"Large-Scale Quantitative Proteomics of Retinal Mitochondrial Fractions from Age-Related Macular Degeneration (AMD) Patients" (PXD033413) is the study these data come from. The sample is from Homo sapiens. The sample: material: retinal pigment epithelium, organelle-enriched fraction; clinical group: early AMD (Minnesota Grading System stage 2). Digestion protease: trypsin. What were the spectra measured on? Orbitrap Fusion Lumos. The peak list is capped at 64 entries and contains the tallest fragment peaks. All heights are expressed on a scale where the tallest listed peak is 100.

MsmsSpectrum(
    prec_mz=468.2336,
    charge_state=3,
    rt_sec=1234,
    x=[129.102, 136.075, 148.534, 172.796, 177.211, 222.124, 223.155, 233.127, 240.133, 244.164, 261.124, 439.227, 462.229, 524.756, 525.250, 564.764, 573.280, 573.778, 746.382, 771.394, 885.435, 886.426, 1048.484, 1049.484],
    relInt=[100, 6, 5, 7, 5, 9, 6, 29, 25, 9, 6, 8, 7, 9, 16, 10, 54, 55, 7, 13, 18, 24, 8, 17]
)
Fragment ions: [(129.102, "y1-H2O"), (136.075, "immonium Y"), (240.133, "b2-H2O"), (244.164, "y2"), (462.229, "parent-H2O³⁺"), (524.756, "y9²⁺"), (564.764, "y10-NH3²⁺"), (573.280, "y10²⁺"), (573.778, "y10²⁺ isotope"), (771.394, "y7"), (885.435, "y8"), (1048.484, "y9")]
Match: EKPYNGGRPC[Carbamidomethyl]PK (90%)
Calculated monoisotopic mass: 1401.6823 Da; Error: -2.4 ppm; Intensity explained: 69%; Cleavages seen: 5 of 11; Precursor neutral mass: 1401.679 Da; Stretches of unproven order: E1-K2, G6-C10, P11-K12